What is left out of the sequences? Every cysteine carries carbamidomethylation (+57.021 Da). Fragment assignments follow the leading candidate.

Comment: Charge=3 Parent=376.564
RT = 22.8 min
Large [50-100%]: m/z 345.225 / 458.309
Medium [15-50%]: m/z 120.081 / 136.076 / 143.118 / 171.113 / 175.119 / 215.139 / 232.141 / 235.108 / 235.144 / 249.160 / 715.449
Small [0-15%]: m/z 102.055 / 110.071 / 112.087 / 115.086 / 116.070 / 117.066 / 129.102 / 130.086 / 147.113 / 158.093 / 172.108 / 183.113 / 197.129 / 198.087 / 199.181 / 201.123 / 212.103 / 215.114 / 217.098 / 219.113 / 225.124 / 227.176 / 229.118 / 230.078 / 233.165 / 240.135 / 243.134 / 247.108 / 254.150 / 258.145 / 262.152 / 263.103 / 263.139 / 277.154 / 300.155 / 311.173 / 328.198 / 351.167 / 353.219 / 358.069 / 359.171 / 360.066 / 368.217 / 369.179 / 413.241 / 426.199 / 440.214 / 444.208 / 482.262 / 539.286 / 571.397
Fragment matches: 175.119 (y1 +R), 232.141 (y2 +G), 345.225 (y3 +L), 458.309 (y4 +L), 571.397 (y5 +L), 715.449 (y7 +GS), 171.113 (b2 +AV), 300.155 (b3 +E), 413.241 (b4 +I), 158.093 (y1-NH3), 215.114 (y2-NH3), 328.198 (y3-NH3), 539.286 (b6-H2O), 143.118 (a2), 183.113 (int. SL-H2O), 199.181 (int. LL-CO), 201.123 (int. SL), 215.139 (int. EI-CO), 225.124 (int. EI-H2O), 227.176 (int. LL), 229.118 (int. VE), 240.135 (int. IGS-H2O), 243.134 (int. EI), 258.145 (int. IGS), 102.055 (immonium E), 112.087 (immonium R-NH3)
Best hit: AVEIGSLLLGR (99%)
Mods: none
Chemical formula: C50H90N14O15
Calculated mass: 1126.6710 Da
Explained intensity: 62%
Backbone bonds with an ion: 8 of 10
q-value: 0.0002
Protein: Tryptophanase (tnaA, Q9KN05)
Position in protein: 393-403
Taxon: Vibrio cholerae
Precursor neutral mass: 1126.670 Da

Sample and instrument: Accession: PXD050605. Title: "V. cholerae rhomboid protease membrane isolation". The sample under study is from Vibrio cholerae O1 biovar El Tor str. N16961. Membrane fractions of Vibrio cholerae wild type, a glpG deletion mutant and an rssP insertion mutant were compared by label-free proteomics. The aim was to find proteins that need the rhomboid proteases GlpG or RssP for membrane localization. The sample: strain: N16961; material: membrane fraction; fraction: gel band 10. For digestion, trypsin was used. Acquisition was done on Orbitrap Fusion Lumos.